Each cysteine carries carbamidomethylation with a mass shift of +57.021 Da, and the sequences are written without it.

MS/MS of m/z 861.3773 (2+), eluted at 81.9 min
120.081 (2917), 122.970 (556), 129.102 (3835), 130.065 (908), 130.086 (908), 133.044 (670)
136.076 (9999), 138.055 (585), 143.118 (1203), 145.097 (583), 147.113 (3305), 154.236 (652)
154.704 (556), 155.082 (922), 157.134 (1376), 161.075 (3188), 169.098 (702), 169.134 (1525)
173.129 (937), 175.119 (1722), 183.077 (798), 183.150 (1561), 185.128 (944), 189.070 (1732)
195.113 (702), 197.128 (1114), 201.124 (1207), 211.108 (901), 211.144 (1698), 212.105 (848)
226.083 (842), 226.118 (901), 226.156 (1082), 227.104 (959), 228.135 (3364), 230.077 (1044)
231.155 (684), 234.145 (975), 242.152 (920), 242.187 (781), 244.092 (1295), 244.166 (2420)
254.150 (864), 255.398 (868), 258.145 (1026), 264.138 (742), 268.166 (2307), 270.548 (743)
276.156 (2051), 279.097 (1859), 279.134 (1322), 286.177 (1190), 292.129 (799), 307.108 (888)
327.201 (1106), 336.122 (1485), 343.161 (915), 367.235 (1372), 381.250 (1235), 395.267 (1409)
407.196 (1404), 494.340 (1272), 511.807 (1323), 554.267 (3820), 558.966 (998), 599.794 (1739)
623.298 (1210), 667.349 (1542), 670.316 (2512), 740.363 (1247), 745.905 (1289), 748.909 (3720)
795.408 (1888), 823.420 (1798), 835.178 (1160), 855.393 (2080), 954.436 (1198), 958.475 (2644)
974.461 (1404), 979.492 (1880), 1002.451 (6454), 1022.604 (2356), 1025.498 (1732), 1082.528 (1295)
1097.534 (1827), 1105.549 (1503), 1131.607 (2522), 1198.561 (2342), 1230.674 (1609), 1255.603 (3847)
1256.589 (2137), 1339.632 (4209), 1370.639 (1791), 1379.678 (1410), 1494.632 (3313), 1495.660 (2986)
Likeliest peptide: VQDCNFYQIFMEK
Est. probability: 90%
Other possibilities: none
Precursor error: -11.0 ppm
Matched intensity: 28%
Cleavages seen: 10 of 12
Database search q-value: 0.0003
Source protein: Ubiquitin carboxyl-terminal hydrolase CYLD (Cyld, Q80TQ2)
Position in protein: 705-717
Annotated peaks: y1 +K at 147.113; y2 +E at 276.156; y3 +M at 407.196; y4 +F at 554.267; y5 +I at 667.349; y6 +Q at 795.408; y7 +Y at 958.475; y8 +F at 1105.549; y11 +DCN at 1494.632; b2 +VQ at 228.135; b3 +D at 343.161; y1-H2O at 129.102; y1-NH3 at 130.086; y2-H2O at 258.145; b2-NH3 at 211.108; F immonium at 120.081; C(cam) immonium at 133.044; Y immonium at 136.076

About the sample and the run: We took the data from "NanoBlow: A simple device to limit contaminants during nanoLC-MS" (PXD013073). The material is from Mus musculus. Experimental condition: material: brain tryptic digest; dose: 100 ng peptide injected. The protease here was trypsin. Which instrument and fragmentation? Q Exactive and HCD.